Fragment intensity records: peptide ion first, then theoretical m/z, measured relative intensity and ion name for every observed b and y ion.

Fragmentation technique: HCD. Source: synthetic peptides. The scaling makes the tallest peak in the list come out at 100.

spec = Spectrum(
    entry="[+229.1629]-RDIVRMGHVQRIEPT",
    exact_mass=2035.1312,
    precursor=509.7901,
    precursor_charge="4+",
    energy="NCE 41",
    peaks=[
    (120.066, 20, "y1+"),
    (193.639, 15, "b1++"),
    (217.118, 100, "y2+"),
    (251.153, 74, "b2++"),
    (290.522, 14, "b5+++"),
    (307.695, 8, "b3++"),
    (353.209, 6, "b7+++"),
    (386.271, 8, "b1+"),
    (398.896, 35, "b8+++"),
    (431.919, 9, "b9+++"),
    (435.280, 12, "b5++"),
    (474.605, 38, "b10+++"),
    (501.298, 29, "b2+"),
    (512.621, 20, "y13+++"),
    (526.638, 22, "b11+++"),
    (529.311, 12, "b7++"),
    (564.333, 17, "b12+++"),
    (597.840, 51, "b8++"),
    (607.347, 37, "b13+++"),
    (615.346, 12, "y5+"),
    (647.374, 26, "b9++"),
    (662.351, 6, "y11++"),
    (711.404, 28, "b10++"),
    (743.405, 34, "y6+"),
    (768.427, 23, "y13++"),
    (842.473, 20, "y7+")
]
)

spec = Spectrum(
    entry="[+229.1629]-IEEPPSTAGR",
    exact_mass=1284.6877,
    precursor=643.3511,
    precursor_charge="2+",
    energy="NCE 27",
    peaks=[
    (175.119, 11, "y1+"),
    (232.140, 1, "y2+"),
    (303.178, 2, "y3+"),
    (343.254, 31, "b1+"),
    (404.225, 2, "y4+"),
    (472.297, 31, "b2+"),
    (588.310, 4, "y6+"),
    (601.339, 90, "b3+"),
    (685.363, 100, "y7+"),
    (698.392, 6, "b4+"),
    (814.405, 21, "y8+"),
    (882.477, 5, "b6+"),
    (943.448, 31, "y9+"),
    (983.525, 7, "b7+"),
    (1054.562, 7, "b8+"),
    (1111.583, 10, "b9+")
]
)

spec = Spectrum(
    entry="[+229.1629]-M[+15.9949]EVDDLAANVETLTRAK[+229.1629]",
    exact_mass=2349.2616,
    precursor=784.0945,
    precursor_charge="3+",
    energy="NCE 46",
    peaks=[
    (376.276, 100, "y1+"),
    (447.313, 89, "y2+"),
    (459.800, 35, "y6++"),
    (506.248, 13, "b2+"),
    (603.414, 11, "y3+"),
    (605.317, 11, "b3+"),
    (666.396, 15, "y10++"),
    (701.914, 13, "y11++"),
    (704.462, 13, "y4+"),
    (758.456, 24, "y12++"),
    (817.546, 11, "y5+"),
    (835.370, 48, "b5+"),
    (918.593, 26, "y6+"),
    (948.455, 13, "b6+"),
    (1047.636, 35, "y7+"),
    (1260.747, 20, "y9+"),
    (1331.784, 15, "y10+"),
    (1402.822, 13, "y11+")
]
)

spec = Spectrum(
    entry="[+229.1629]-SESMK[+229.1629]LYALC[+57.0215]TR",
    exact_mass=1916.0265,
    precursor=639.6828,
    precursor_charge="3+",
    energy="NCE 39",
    peaks=[
    (175.119, 100, "y1+"),
    (276.167, 21, "y2+"),
    (317.202, 42, "b1+"),
    (436.197, 16, "y3+"),
    (446.245, 37, "b2+"),
    (511.291, 81, "b5++"),
    (533.277, 32, "b3+"),
    (549.281, 24, "y4+"),
    (567.833, 64, "b6++"),
    (620.318, 25, "y5+"),
    (627.366, 16, "y8++"),
    (649.365, 76, "b7++"),
    (664.317, 24, "b4+"),
    (684.883, 54, "b8++"),
    (692.886, 4, "y9++"),
    (736.402, 9, "y10++"),
    (741.426, 13, "b9++"),
    (783.382, 34, "y6+"),
    (800.923, 9, "y11++"),
    (821.441, 7, "b10++"),
    (871.965, 27, "b11++"),
    (896.466, 27, "y7+"),
    (1253.724, 5, "y8+"),
    (1384.764, 5, "y9+")
]
)

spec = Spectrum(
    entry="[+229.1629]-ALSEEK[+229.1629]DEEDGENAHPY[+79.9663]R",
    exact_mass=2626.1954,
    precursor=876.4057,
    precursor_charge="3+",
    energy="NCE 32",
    peaks=[
    (175.119, 12, "y1+"),
    (301.207, 10, "b1+"),
    (414.291, 7, "b2+"),
    (512.206, 4, "y8++"),
    (515.201, 44, "y3+"),
    (558.837, 4, "b6++"),
    (616.350, 39, "b7++"),
    (630.366, 5, "b4+"),
    (652.260, 10, "y4+"),
    (680.872, 10, "b8++"),
    (723.297, 4, "y5+"),
    (745.393, 11, "b9++"),
    (759.409, 5, "b5+"),
    (802.906, 100, "b10++"),
    (831.417, 4, "b11++"),
    (837.340, 8, "y6+"),
    (895.938, 14, "b12++"),
    (934.904, 7, "y13++"),
    (952.960, 15, "b13++"),
    (988.478, 22, "b14++"),
    (999.426, 4, "y14++"),
    (1023.404, 32, "y8+"),
    (1057.008, 37, "b15++"),
    (1107.463, 4, "y16++"),
    (1227.049, 12, "b17++"),
    (1267.474, 4, "y10+"),
    (1396.516, 8, "y11+")
]
)